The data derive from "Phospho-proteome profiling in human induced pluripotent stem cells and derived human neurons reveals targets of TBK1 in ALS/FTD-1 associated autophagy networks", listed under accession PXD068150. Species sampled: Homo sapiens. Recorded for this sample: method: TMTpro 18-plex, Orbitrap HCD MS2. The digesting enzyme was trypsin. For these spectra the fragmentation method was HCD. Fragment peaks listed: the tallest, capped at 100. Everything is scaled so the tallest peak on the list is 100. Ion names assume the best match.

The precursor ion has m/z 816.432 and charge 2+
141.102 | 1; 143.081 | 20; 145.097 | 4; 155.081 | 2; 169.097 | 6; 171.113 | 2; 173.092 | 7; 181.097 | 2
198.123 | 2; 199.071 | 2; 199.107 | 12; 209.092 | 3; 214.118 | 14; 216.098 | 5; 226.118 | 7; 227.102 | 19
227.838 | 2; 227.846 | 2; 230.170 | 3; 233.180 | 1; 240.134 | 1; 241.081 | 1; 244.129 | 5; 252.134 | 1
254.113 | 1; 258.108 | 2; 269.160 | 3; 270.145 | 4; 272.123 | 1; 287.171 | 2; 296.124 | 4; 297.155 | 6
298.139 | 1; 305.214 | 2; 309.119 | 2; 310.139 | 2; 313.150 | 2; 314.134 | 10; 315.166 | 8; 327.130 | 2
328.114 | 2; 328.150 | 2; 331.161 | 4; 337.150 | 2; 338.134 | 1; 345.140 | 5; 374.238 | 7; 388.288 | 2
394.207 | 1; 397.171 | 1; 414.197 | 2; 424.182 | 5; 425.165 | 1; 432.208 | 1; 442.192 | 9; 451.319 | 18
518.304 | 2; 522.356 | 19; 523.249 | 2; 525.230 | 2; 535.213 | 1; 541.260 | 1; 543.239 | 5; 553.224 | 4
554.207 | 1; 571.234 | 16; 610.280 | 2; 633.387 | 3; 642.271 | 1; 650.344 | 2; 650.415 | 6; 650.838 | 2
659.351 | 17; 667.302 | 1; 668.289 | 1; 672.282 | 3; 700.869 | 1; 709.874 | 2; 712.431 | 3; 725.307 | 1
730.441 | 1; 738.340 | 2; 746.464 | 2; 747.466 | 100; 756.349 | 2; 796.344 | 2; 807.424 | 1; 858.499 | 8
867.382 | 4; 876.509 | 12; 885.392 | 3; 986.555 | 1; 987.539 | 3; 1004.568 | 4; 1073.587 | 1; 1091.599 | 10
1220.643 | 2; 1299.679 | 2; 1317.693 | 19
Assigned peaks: {"y1 +K(+304.21)": 451.319, "y2 +A": 522.356, "y3 +Q": 650.415, "y4 +P": 747.466, "y5 +E": 876.509, "y6 +Q": 1004.568, "y7 +S": 1091.599, "y8 +E": 1220.643, "y9 +P": 1317.693, "y9(2+)": 659.351, "y10(2+) +T": 709.874, "b2 +AA": 143.081, "b3 +A": 214.118, "b4 +T": 315.166, "b6 +PE": 541.260, "b8 +SQ": 756.349, "b9 +E": 885.392, "y3-NH3": 633.387, "y4-NH3": 730.441, "y5-H2O": 858.499, "y6-H2O": 986.555, "y6-NH3": 987.539, "y7-H2O": 1073.587, "y9-H2O": 1299.679, "y9-H2O(2+)": 650.344, "y9-NH3(2+)": 650.838, "y10-H2O(2+)": 700.869, "b4-H2O": 297.155, "b5-H2O": 394.207, "b6-H2O": 523.249, "b7-H2O": 610.280, "b8-H2O": 738.340, "b9-H2O": 867.382, "a4": 287.171, "p-H2O(2+)": 807.424, "AT-CO internal": 145.097, "AT-H2O internal": 155.081, "TP-CO internal": 171.113, "AT internal": 173.092, "TP-H2O internal": 181.097, "PQ-CO internal": 198.123, "TP internal": 199.107, "PE-H2O internal": 209.092, "SQ internal": 216.098, "PQ internal": 226.118, "PE internal": 227.102, "AAT internal": 244.129, "ATP-H2O internal": 252.134, "QE internal": 258.108, "ATP internal": 270.145, "PES-H2O internal": 296.124, "TPE-H2O internal": 310.139, "PES internal": 314.134, "ESQ-H2O internal": 327.130, "TPE internal": 328.150, "ESQ internal": 345.140, "PESQ internal": 442.192, "PESQE internal": 571.234, "PESQEP internal": 668.289, "intact tag": 305.214}
Possible peptides: {"AAATPESQEPQAK(+304.21)": 0.99}
Mods: a TMTpro tag on K13 | Chemical formula: C63[13C]7H115N17[15N]2O25 | Matched intensity: 83% | Protein: MARCKS-related protein (MARCKSL1, P49006) | Protein positions: 145-157 | Taxon: Homo sapiens | Measured neutral mass: 1630.849 Da